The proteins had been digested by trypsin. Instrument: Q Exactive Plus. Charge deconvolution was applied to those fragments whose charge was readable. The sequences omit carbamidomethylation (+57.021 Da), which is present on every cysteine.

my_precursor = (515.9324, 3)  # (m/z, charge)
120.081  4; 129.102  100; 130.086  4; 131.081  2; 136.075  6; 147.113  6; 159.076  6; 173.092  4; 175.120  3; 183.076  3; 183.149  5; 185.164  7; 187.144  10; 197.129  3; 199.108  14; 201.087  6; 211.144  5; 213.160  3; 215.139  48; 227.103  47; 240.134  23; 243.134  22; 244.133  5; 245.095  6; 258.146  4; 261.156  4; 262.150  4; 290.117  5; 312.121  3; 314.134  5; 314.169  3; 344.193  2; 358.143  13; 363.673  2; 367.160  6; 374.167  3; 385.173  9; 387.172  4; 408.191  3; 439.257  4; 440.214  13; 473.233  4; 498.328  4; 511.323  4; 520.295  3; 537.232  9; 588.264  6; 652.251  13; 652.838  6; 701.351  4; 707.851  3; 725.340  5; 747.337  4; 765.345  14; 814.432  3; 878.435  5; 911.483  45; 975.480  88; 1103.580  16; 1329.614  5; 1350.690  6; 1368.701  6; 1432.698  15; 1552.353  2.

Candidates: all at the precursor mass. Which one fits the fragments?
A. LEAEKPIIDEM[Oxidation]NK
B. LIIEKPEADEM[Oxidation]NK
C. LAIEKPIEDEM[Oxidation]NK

LEAEKPIIDEM[Oxidation]NK, candidate A. Looking at matched b and y ions, we get 13 for A, 7 for B and 7 for C.

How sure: 0.99
Annotated peaks: 129.102 -> y(1)-H2O, 975.480 -> y(8), 215.139 -> a(2), 911.483 -> y(8)-CH4SO, 243.134 -> b(2), 1103.580 -> y(9), 1432.698 -> y(12), 765.345 -> y(6), 652.251 -> y(5), 537.232 -> y(4), 1368.701 -> y(12)-CH4SO, 588.264 -> y(5)-CH4SO, 147.113 -> y(1), 878.435 -> y(7), 244.133 -> y(2)-NH3, 473.233 -> y(4)-CH4SO, 261.156 -> y(2), 701.351 -> y(6)-CH4SO, 130.086 -> y(1)-NH3, 439.257 -> b(8)-NH3++, 747.337 -> y(6)-H2O, 707.851 -> y(12)-H2O++, 408.191 -> y(3), 314.169 -> b(3), 814.432 -> y(7)-CH4SO, 374.167 -> y(6)-H2O++, 344.193 -> y(3)-CH4SO, 131.081 -> y(2)++